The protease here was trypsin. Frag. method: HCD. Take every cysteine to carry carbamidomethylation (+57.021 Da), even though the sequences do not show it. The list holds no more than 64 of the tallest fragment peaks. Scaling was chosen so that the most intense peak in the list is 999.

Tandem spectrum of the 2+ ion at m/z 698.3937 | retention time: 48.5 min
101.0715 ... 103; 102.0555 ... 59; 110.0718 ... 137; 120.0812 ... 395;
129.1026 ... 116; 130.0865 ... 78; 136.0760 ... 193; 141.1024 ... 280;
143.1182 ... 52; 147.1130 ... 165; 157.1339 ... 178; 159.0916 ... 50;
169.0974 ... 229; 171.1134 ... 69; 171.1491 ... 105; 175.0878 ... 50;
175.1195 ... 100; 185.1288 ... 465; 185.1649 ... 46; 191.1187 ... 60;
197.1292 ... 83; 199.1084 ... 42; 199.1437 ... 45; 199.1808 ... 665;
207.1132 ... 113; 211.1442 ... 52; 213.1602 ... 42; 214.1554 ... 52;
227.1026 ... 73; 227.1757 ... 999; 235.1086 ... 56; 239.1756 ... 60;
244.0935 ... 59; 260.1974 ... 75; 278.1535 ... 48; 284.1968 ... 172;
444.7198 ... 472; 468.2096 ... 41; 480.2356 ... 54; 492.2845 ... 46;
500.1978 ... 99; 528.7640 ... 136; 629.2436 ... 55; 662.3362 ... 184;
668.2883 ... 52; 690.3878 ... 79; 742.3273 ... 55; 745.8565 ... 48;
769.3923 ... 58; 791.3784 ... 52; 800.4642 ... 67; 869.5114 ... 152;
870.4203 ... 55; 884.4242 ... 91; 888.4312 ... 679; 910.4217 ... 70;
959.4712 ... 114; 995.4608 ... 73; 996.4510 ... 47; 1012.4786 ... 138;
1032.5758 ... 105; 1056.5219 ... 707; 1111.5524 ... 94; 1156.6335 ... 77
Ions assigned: y1 +K (147.1130) | y2 +L (260.1974) | y6 (662.3362) | y7 +E (791.3784) | y8 +P (888.4312) | y8^2 (444.7198) | y9 +A (959.4712) | y9^2 (480.2356) | y10 +P (1056.5219) | y10^2 (528.7640) | b2 +LL (227.1757) | y1-H2O (129.1026) | y1-NH3 (130.0865) | y8-H2O (870.4203) | a2 (199.1808) | int. PA-CO (141.1024) | int. PA (169.0974) | int. PE-CO (199.1084) | int. IP (211.1442) | int. PE (227.1026) | int. PEGTD (500.1978) | int. PEGTDE (629.2436) | Imm-E (102.0555)
Ranking:
- LLIPAPEGTDELK (confidence 0.99)
PTMs: none; Calculated mass: 1394.7657 Da; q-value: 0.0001; Precursor neutral mass: 1394.773 Da; Residues the ladder does not order: G8-E11
Likely interfering peptide: LAVVQDYNTLMK, 2+, precursor 697.87. Ions: b2 (185.1288) | y2 (278.1535) | b3 (284.1968) | y4 (492.2845) | y6 (769.3923) | y7 (884.4242) | y8 (1012.4786) | y9 (1111.5524)